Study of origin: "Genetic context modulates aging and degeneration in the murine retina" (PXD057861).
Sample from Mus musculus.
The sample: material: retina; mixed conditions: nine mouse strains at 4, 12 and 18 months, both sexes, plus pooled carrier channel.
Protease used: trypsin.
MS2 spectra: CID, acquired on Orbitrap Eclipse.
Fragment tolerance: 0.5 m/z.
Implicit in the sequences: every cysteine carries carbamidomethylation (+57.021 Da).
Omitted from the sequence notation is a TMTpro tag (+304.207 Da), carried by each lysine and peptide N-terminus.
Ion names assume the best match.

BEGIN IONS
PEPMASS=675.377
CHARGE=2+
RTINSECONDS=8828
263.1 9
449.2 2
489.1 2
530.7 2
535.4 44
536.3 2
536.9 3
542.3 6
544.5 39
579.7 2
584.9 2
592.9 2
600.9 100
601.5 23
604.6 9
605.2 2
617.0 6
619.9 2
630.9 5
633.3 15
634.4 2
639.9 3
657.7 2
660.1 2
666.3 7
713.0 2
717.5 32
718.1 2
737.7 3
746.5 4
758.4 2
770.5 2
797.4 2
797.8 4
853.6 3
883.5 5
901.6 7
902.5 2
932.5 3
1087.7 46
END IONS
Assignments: {"y2 +IM": 263.1, "y3 +W": 449.2, "y5 +PS": 633.3, "y6 +L": 746.5, "y8 +GE": 932.5, "b3 +LGE": 604.6, "b4 +L": 717.5, "b6 +PS": 901.6, "b7 +W": 1087.7, "b6-H2O": 883.5, "prec-H2O^2": 666.3, "y5 13C": 634.4, "b6 13C": 902.5}
Sequence: LGELPSWIM
Match confidence: high, 99%
Mods: only the fixed ones
Monoisotopic mass: 1348.7385 Da
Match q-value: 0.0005
From protein: ATP synthase F(0) complex subunit f, mitochondrial (Atp5mf, P56135)
Residues: 17-25
Observed mass: 1348.739 Da
Specificity: one end was not made by the enzyme
Residues the ladder does not order: G2-E3, P5-S6, I8-M9